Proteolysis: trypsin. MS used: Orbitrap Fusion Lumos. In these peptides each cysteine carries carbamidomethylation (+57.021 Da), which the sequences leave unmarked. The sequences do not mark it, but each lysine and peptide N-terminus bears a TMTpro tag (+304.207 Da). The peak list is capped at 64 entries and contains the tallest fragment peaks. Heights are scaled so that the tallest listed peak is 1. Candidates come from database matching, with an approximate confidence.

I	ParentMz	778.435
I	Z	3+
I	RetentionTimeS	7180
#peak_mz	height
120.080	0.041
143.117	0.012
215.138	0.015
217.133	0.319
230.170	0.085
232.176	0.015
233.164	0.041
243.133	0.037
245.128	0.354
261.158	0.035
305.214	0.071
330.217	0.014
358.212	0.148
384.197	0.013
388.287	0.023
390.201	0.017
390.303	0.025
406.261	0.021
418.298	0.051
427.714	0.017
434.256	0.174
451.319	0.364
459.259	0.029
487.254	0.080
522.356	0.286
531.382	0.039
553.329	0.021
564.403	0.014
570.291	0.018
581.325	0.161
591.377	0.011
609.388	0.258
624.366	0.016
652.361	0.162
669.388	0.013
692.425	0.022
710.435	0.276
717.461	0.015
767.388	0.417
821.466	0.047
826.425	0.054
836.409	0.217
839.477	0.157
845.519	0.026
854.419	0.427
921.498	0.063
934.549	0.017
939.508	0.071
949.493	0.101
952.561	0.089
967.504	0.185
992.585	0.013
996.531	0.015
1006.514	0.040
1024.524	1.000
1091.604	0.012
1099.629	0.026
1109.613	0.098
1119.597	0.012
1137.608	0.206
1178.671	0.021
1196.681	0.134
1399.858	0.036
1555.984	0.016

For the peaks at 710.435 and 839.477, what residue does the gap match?
They sit 129.042 apart, and that matches glutamate (E) (residue mass 129.043).

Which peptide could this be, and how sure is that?
EFADSLGIPFLETSAK
Conf.: high, 99%

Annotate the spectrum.
Imm-F 120.080
int LE-CO 215.138
int PF-CO 217.133
int FL-CO 233.164
int LE 243.133
int PF 245.128
int FL 261.158
cleaved tag 305.214
int IPF 358.212
int FLE 390.201
a1 406.261
b1 434.256
y1 451.319
int PFLE 487.254
y2 522.356
a2 553.329
b2 581.325
y3-H2O 591.377
y3 609.388
a3 624.366
b3 652.361
y4-H2O 692.425
y4 710.435
b4 767.388
y5-H2O 821.466
a5 826.425
b5-H2O 836.409
y5 839.477
b5 854.419
y6-H2O 934.549
a6 939.508
b6-H2O 949.493
y6 952.561
b6 967.504
a7 996.531
b7-H2O 1006.514
b7 1024.524
y7 1099.629
a8 1109.613
b8-H2O 1119.597
b8 1137.608
y8-H2O 1178.671
y8 1196.681

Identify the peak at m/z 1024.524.
Peak at m/z 1024.524, assigned b7: the first 7 residues (EFADSLG), charge 1+.

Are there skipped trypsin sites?
Missed cleavages: none.

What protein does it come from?
Ras-related protein Rab-1A (Rab1a, P62821), residues 141 to 156.

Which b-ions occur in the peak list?
b1, b2, b3, b4, b5, b6, b7 and b8.